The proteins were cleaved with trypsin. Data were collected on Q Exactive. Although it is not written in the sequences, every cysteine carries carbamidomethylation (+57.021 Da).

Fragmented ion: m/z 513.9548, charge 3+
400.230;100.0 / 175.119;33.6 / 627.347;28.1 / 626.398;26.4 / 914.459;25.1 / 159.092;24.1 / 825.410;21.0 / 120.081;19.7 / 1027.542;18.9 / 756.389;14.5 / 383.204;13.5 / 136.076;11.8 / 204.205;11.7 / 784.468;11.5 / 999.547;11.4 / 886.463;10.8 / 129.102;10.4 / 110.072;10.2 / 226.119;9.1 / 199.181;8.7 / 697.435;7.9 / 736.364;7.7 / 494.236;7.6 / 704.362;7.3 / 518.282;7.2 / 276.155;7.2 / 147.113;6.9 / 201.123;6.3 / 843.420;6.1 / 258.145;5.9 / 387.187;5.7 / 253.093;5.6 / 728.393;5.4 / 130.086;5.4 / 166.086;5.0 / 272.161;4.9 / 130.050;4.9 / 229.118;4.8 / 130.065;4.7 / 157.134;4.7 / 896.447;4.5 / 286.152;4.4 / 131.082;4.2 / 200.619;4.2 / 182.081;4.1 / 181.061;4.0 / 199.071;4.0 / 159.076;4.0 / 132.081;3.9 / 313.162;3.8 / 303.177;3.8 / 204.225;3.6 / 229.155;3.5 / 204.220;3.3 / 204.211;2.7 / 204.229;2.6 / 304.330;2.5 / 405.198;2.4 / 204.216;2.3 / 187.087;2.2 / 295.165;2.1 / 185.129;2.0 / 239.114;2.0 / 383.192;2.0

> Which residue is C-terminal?
Arginine (R).

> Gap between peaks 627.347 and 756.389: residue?
The spacing comes out at 129.042. That corresponds to glutamate (E), residue mass 129.043.

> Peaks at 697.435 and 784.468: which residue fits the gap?
Gap: 87.033 | Match: serine (S) | Residue mass: 87.032

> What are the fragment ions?
mz,ion
175.12,y1
303.18,y2
400.23,y3
200.62,y3²⁺
626.40,y5
697.44,y6
784.47,y7
627.35,b5
756.39,b6
843.42,b7
914.46,b8
1027.54,b9
286.15,y2-NH3
383.20,y3-NH3
825.41,b7-H2O
896.45,b8-H2O
728.39,a6
886.46,a8
999.55,a9
131.08,internal-SA-CO
157.13,internal-AL-CO
159.08,internal-SA
185.13,internal-AL
201.12,internal-DL-CO
226.12,internal-PQ
229.12,internal-DL
272.16,internal-SAL

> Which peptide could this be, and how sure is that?
RLEDLESALIPQR
Chance of being right: 99%
Runners-up: n/a

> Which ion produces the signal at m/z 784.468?
m/z 784.468 is due to y7, that is, the last 7 residues (SALIPQR), charge 1+.

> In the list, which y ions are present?
y1, y2, y3, y5, y6 and y7.

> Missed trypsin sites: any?
The enzyme failed to cut after R1, giving a count of 1.

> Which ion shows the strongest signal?
The peak at m/z 400.230 belongs to y3, i.e. the last 3 residues (PQR), charge 1+.